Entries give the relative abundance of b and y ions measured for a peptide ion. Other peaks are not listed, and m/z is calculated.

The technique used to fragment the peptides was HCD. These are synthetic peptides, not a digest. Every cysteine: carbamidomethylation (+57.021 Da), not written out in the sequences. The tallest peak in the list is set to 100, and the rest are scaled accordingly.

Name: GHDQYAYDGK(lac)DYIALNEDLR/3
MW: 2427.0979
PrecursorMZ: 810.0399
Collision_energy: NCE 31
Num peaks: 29
175.119 19 y1
195.088 3 b2
202.119 4 y3²⁺
288.203 25 y2
415.722 5 y7²⁺
418.172 1 b7²⁺
438.173 9 b4
472.264 6 y8²⁺
532.273 5 y4
601.237 8 b5
646.315 24 y5
661.768 6 b11²⁺
672.274 13 b6
711.367 4 y11²⁺
743.299 1 b12²⁺
759.400 18 y6
830.437 100 y7
835.337 11 b7
943.521 9 y8
950.364 4 b8
1007.385 3 b9
1106.584 12 y9
1117.516 1 y18²⁺
1127.500 7 b19²⁺
1207.501 1 b10
1221.611 12 y10
1322.528 3 b11
1421.727 1 y11
1485.592 3 b12

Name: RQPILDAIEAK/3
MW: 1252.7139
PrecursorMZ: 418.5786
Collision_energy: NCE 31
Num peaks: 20
143.087 3 b2²⁺
147.113 64 y1
191.614 12 b3²⁺
218.150 28 y2
248.156 12 b4²⁺
266.160 2 y5²⁺
285.167 100 b2
304.698 7 b5²⁺
347.193 28 y3
362.211 8 b6²⁺
382.220 8 b3
460.277 34 y4
495.304 98 b4
531.314 30 y5
549.314 1 y10²⁺
608.388 6 b5
646.341 62 y6
723.415 19 b6
759.425 38 y7
794.452 5 b7

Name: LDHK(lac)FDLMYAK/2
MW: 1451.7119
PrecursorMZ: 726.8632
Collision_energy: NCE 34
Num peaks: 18
147.113 100 y1
218.150 64 y2
229.118 26 b2
366.177 42 b3
381.213 61 y3
512.254 23 y4
566.293 29 b4
612.808 45 y9²⁺
625.338 25 y5
670.321 10 y10²⁺
713.362 17 b5
740.365 21 y6
828.389 60 b6
887.433 51 y7
941.473 57 b7
1072.513 52 b8
1087.549 55 y8
1235.577 8 b9

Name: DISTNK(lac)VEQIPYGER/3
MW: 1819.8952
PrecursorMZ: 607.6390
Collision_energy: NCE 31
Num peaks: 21
175.119 42 y1
181.095 4 y3²⁺
229.118 48 b2
304.162 3 y2
316.150 7 b3
361.183 10 y3
367.695 1 y6²⁺
415.716 1 b7²⁺
480.238 2 b8²⁺
524.246 11 y4
531.241 2 b5
621.299 100 y5
731.357 11 b6
734.383 8 y6
830.425 8 b7
853.441 1 y14²⁺
862.442 8 y7
991.484 9 y8
1087.527 2 b9
1090.553 5 y9
1290.669 1 y10

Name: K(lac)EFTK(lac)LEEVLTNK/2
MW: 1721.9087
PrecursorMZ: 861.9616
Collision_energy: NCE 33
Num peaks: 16
147.113 8 y1
261.156 3 y2
330.166 100 b2
362.203 4 y3
475.287 4 y4
477.234 9 b3
574.356 3 y5
578.282 1 b4
703.398 2 y6
832.441 4 y7
945.525 5 y8
1020.525 2 b7
1145.641 9 y9
1149.567 3 b8
1246.689 4 y10
1393.757 37 y11

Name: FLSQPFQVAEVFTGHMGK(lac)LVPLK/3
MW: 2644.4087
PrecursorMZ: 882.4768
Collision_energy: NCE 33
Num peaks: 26
147.113 49 y1
260.197 14 y2
261.160 67 b2
348.192 14 b3
357.250 100 y3
456.318 11 y4
547.823 2 y9²⁺
569.402 2 y5
626.858 2 y11²⁺
700.392 3 y12²⁺
749.926 2 y13²⁺
769.518 2 y6
814.447 4 y14²⁺
826.540 14 y7
849.966 8 y15²⁺
899.500 5 y16²⁺
957.580 9 y8
1085.590 5 y19²⁺
1094.639 7 y9
1151.661 9 y10
1252.708 16 y11
1399.777 21 y12
1498.845 10 y13
1627.888 9 y14
1698.925 14 y15
1797.993 4 y16

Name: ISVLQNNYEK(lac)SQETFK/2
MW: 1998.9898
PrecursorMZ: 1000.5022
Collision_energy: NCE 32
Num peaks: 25
147.113 43 y1
201.123 28 b2
294.181 29 y2
300.192 80 b3
395.229 22 y3
413.276 40 b4
524.271 42 y4
541.334 1 b5
652.330 19 y5
655.377 1 b6
673.317 2 y10²⁺
739.362 83 y6
769.420 4 b7
794.368 2 y12²⁺
850.910 38 y13²⁺
927.449 3 b15²⁺
932.484 11 b8
939.478 51 y7
1061.526 10 b9
1068.521 40 y8
1231.584 62 y9
1261.642 3 b10
1345.627 57 y10
1459.670 100 y11
1587.729 34 y12

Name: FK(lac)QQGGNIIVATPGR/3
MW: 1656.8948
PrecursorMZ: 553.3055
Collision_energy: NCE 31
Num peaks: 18
175.119 79 y1
348.192 20 b2
357.219 30 y7²⁺
416.701 2 b7²⁺
430.241 47 y4
473.243 24 b8²⁺
476.250 26 b3
501.278 58 y5
529.785 7 b9²⁺
579.319 33 b10²⁺
600.346 100 y6
604.309 11 b4
661.330 12 b5
713.430 69 y7
832.395 19 b7
945.479 27 b8
997.579 4 y10
1054.600 2 y11

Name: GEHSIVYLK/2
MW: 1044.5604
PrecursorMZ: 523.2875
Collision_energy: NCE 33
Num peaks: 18
147.113 100 y1
187.071 10 b2
260.197 51 y2
312.161 2 b6²⁺
324.130 38 b3
393.693 2 b7²⁺
411.162 39 b4
423.260 37 y3
430.255 100 y7²⁺
494.777 4 y8²⁺
522.329 21 y4
524.246 32 b5
623.315 73 b6
635.413 21 y5
722.445 81 y6
786.378 53 b7
859.504 21 y7
899.462 7 b8

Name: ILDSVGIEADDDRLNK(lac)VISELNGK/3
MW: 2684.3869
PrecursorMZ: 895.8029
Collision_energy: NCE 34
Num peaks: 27
147.113 8 y1
204.134 49 y2
227.175 71 b2
318.177 67 y3
342.202 35 b3
429.234 27 b4
431.261 42 y4
528.303 5 b5
560.304 18 y5
585.324 8 b6
647.336 63 y6
721.920 7 y12²⁺
760.420 35 y7
779.433 16 y13²⁺
836.947 18 y14²⁺
859.488 14 y8
929.979 30 y16²⁺
994.500 41 y17²⁺
1051.042 19 y18²⁺
1079.553 100 y19²⁺
1129.087 18 y20²⁺
1172.603 19 y21²⁺
1230.117 29 y22²⁺
1286.659 6 y23²⁺
1399.670 22 b13
1442.833 8 y12
1512.754 23 b14

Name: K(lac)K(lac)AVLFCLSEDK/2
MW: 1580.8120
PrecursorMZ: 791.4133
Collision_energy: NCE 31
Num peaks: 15
147.113 66 y1
262.140 60 y2
401.239 100 b2
472.277 71 b3
478.214 78 y4
552.810 5 b8²⁺
571.345 83 b4
591.298 60 y5
660.847 13 b10²⁺
684.429 12 b5
831.497 2 b6
898.398 11 y7
991.528 3 b7
1110.550 5 y9
1181.587 5 y10

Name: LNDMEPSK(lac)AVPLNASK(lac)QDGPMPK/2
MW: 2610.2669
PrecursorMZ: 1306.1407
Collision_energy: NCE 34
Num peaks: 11
244.166 16 y2
343.161 33 b3
529.280 39 y5
644.307 12 y6
772.366 16 y7
972.482 9 y8
1059.514 15 y9
1244.594 11 y11
1454.731 100 y13
1553.799 13 y14
1624.836 14 y15